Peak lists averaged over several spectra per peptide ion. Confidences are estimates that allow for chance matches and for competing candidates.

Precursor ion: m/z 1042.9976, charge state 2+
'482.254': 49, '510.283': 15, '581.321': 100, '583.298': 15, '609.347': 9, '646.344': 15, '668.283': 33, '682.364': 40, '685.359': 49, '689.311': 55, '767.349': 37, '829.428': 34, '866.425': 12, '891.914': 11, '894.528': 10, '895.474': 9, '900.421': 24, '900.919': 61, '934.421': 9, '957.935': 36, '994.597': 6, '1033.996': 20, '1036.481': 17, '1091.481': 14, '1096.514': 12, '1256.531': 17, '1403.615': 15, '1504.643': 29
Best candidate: VADPVVTFC[Carbamidomethyl]ETVVDTSSMK (99%)
PTMs: carbamidomethylation on C9
Molecular formula: C89H145N21O32S2
Theoretical neutral mass: 2083.9806 Da
Explained intensity: 60%
Bond coverage: 10 of 18
Order not fixed by the main ion series: V1-A2, P4-V5, E10-T11, D14-K19
Fragment ions: 482.25 is b(5), 581.32 is b(6), 668.28 is y(6), 682.36 is b(7), 767.35 is y(7), 829.43 is b(8), 866.43 is y(8), 891.91 is y(16)-NH3 2+, 900.42 is y(16) 2+, 957.94 is y(17) 2+, 1096.51 is y(10), 1256.53 is y(11), 1403.62 is y(12), 1504.64 is y(13)

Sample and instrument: The analysed material came from Zea mays. Fragmentation by CID.